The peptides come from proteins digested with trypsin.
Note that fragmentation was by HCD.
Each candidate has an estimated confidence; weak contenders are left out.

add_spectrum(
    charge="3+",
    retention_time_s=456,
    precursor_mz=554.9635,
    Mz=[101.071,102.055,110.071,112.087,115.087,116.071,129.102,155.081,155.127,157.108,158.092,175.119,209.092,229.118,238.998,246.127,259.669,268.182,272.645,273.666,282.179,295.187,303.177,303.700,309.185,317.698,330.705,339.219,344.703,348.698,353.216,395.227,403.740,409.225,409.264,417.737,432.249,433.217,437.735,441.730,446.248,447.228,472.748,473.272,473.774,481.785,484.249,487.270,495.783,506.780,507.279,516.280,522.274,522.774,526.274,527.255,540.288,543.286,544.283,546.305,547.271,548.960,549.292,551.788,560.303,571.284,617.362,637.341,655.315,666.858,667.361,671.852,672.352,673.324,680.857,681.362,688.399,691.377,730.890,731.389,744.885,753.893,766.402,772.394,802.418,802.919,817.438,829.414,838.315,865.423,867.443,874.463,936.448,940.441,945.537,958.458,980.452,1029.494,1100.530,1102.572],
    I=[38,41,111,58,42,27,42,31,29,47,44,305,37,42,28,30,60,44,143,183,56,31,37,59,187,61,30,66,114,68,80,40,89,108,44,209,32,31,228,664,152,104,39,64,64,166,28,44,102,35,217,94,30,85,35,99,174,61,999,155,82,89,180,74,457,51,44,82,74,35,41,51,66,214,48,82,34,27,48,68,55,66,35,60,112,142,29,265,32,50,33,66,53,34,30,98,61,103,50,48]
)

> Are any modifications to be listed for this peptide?
None to report.

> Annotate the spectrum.
y5 544.283, b10++ 560.303, y1 175.119, y8 829.414, b8-NH3++ 437.735, y6 673.324, b7++ 417.737, b5-NH3++ 309.185, b4-NH3++ 273.666, prec-NH3+++ 549.292, b8++ 446.248, y5++ 272.645, b6-NH3++ 344.703, immonium H 110.071, b7-NH3++ 409.225, y4 447.228, y10 1029.494, b9++ 495.783, y5-NH3 527.255, y9 958.458, prec-H2O+++ 548.960, b12++ 637.341, b6++ 353.216, y6-H2O 655.315, b10-NH3++ 551.788, b8-NH3 874.463, y14++ 753.893, b13-H2O++ M+1 672.352, b5++ 317.698, y7 772.394, immonium R-NH3 112.087, b4++ 282.179, b14++ 744.885, b13-H2O++ 671.852, y11 1100.530, b13++ 680.857, b10-NH3 1102.572, b2++ 157.108, b3-NH3 409.264, b9-NH3++ 487.270, b5-NH3 617.362, y1-NH3 158.092, int. VE 229.118, immonium E 102.055, immonium Q 101.071, y2 303.177, y5-H2O 526.274, b6-NH3 688.399, y9-H2O 940.441, int. PG 155.081, b7-NH3 817.438

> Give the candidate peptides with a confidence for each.
RRLHAAEGVEPGSQR 99%

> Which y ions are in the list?
y1, y2, y4, y5, y6, y7, y8, y9, y10, y11 and y14.